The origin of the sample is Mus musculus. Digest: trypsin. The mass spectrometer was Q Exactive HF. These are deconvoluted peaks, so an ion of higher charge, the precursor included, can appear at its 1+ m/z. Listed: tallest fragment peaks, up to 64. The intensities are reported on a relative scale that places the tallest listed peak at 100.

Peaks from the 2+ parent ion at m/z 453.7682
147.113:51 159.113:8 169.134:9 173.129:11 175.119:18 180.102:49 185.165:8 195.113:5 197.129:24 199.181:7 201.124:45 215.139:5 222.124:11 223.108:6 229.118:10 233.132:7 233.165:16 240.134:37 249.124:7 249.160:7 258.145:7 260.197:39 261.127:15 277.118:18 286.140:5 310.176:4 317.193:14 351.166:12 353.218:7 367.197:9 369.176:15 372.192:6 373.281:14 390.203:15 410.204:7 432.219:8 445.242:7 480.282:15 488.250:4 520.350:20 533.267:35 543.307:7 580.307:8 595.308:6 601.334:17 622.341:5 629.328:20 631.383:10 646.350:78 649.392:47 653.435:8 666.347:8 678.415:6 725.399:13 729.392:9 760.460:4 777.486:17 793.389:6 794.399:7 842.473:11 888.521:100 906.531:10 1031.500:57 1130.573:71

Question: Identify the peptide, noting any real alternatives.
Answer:
1. EKEFLLK: 0.99

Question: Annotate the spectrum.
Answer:
ion	m/z
y_1	147.113
y_2	260.197
y_3	373.281
y_4	520.350
y_5	649.392
y_6	777.486
b_2	258.145
y_5-18	631.383
y_6-17	760.460
b_2-18	240.134
b_3-18	369.176
b_5-18	629.328
prec	906.531
internal EFL-18	372.192
internal EFL	390.203